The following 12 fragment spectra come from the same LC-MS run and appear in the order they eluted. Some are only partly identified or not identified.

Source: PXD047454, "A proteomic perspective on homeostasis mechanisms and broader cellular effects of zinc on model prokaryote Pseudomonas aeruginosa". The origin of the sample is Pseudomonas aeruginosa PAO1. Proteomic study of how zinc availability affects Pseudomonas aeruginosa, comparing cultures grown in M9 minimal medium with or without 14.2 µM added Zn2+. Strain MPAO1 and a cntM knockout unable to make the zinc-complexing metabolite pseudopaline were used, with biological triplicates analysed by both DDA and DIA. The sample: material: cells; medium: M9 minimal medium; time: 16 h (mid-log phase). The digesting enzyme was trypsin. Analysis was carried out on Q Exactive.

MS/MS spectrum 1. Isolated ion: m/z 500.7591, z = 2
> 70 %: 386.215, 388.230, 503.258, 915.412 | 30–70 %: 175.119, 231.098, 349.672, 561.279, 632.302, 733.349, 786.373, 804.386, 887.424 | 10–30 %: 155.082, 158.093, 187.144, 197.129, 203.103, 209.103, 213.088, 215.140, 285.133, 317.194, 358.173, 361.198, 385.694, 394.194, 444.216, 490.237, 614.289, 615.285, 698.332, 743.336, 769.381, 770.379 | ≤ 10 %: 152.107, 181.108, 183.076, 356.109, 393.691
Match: no reliable match

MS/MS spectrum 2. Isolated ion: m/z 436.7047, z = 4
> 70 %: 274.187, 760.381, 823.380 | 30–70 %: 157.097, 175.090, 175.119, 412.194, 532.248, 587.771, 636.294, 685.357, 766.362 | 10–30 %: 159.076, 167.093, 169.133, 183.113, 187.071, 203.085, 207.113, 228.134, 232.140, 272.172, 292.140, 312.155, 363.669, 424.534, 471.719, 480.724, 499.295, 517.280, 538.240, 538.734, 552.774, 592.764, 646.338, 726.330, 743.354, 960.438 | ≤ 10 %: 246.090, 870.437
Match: none found

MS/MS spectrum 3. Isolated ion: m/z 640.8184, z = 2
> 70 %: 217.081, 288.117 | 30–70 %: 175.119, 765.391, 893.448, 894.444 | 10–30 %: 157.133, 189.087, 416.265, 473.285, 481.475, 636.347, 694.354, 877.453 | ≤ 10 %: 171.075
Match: no confident match

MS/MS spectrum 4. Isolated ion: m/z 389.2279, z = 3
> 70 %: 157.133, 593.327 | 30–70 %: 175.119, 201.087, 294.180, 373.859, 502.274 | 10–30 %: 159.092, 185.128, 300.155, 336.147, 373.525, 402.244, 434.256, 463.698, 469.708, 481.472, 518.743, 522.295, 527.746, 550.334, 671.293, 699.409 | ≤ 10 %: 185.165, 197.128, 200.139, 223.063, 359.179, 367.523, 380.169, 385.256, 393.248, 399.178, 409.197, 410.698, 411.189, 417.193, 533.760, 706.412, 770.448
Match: not identified

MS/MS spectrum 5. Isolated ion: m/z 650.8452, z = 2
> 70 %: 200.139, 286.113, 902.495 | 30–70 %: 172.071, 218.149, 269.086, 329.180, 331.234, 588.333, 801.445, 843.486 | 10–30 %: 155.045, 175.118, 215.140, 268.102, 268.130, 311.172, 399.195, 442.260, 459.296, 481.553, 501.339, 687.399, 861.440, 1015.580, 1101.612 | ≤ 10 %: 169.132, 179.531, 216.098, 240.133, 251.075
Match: no peptide assigned

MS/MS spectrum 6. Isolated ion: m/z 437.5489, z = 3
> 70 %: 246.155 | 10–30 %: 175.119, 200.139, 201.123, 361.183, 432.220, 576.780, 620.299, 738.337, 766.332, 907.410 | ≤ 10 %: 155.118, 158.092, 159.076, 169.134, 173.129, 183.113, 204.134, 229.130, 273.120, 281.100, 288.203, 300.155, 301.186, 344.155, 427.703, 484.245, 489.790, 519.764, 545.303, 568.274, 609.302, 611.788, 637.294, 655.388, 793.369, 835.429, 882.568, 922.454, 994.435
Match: no confident match

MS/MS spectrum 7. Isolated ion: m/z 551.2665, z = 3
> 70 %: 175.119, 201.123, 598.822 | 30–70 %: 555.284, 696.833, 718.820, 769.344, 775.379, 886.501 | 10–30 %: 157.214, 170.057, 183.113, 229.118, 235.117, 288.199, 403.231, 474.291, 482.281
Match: not identified

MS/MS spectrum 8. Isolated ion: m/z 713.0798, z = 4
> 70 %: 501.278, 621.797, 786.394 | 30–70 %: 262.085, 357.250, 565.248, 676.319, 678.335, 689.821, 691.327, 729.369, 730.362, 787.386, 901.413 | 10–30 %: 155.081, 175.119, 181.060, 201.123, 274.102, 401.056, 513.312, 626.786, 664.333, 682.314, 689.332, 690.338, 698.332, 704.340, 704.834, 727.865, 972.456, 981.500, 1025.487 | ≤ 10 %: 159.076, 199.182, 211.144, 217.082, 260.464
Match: no reliable match

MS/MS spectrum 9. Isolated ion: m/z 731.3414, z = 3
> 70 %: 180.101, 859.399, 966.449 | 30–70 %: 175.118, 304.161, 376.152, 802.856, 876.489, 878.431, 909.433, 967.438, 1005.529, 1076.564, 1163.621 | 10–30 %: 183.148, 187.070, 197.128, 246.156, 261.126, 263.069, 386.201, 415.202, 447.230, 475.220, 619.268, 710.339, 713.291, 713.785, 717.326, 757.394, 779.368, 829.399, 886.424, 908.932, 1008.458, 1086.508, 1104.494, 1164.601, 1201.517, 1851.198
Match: not identified

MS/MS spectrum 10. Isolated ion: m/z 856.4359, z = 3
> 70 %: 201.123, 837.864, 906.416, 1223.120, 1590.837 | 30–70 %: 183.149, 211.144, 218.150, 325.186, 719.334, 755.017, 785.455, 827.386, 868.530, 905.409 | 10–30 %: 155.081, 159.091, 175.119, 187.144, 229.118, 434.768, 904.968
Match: unidentified

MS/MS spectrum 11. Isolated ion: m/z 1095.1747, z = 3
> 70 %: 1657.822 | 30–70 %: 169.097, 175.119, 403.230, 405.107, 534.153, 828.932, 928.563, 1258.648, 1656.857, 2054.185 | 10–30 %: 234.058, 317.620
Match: DC(+57.02)EEVGFLSQAYDLPAETSQDDLLALIDR (0.90)
Modifications: carbamidomethylation on C2
Elemental formula: C141H219N35O53S
Monoisotopic mass: 3282.5238 Da
Taxon: Pseudomonas aeruginosa
Peak labels:
m/z 175.119: y1
m/z 403.230: y3
m/z 928.563: y8
m/z 1258.648: y11
m/z 1656.857: y15
m/z 828.932: y15(2+)
m/z 405.107: b3
m/z 534.153: b4
m/z 169.097: PA internal

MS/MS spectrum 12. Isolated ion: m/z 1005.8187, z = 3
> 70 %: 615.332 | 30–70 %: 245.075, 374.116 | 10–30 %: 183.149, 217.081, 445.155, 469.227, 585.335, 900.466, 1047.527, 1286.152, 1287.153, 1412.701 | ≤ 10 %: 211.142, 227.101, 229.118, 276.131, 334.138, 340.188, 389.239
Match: unidentified